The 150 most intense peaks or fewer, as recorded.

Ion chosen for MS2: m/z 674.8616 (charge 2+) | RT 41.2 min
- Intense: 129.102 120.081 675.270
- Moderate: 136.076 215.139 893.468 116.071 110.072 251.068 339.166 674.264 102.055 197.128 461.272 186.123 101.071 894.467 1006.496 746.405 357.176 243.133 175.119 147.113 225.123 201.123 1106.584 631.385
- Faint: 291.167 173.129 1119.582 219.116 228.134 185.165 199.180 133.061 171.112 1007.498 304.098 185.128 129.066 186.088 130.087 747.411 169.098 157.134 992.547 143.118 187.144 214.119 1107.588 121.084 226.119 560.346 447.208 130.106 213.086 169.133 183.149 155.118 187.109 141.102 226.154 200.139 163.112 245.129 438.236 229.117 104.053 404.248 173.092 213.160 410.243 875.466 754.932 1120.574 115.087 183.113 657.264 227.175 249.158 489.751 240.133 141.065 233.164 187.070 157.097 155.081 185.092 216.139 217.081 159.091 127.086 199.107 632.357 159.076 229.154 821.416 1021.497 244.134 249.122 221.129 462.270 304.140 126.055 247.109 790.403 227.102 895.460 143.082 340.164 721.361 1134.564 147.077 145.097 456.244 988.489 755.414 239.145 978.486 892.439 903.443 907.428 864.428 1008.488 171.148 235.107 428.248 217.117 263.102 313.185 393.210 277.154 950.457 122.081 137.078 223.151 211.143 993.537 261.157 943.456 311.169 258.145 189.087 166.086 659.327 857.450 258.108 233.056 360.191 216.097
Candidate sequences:
1. EINVFDAVGLGSK, probability 0.99
Modified residues: none | Elemental formula: C60H97N15O20 | Monoisotopic mass: 1347.7034 Da | Precursor error: +3.9 ppm | Cleavages seen: 10 of 12 | Order taken from the database: E1-I2, G11-S12
Marked peaks:
ion	m/z
a1	102.055
imm(F)	120.081
imm(F) M+1	121.084
y1-H2O	129.102
y1-NH3	130.087
y1-H2O M+1	130.106
y1	147.113
a2	215.139
y2-NH3	217.117
b2-H2O	225.123
int AVG	228.134
int LGS-H2O	240.133
b2	243.133
int LGS	258.145
y3	291.167
b3-H2O	339.166
b3	357.176
y4	404.248
a4	428.248
b4-H2O	438.236
b4	456.244
y5	461.272
y6	560.346
y7	631.385
y8	746.405
y8 M+1	747.411
y9-H2O	875.466
y9	893.468
y9 M+1	894.467
y10	992.547
y11	1106.584
y11 M+1	1107.588

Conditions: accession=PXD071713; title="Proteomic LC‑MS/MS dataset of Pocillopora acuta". Organism(s): Pocillopora acuta. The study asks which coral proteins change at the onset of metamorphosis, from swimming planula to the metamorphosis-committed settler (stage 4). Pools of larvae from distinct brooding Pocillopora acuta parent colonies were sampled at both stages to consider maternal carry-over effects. Experimental condition: material: whole larvae (pool of 10); time: planula larva. Peptides were produced with trypsin as the protease. Spectra were recorded on Q Exactive HF using HCD fragmentation.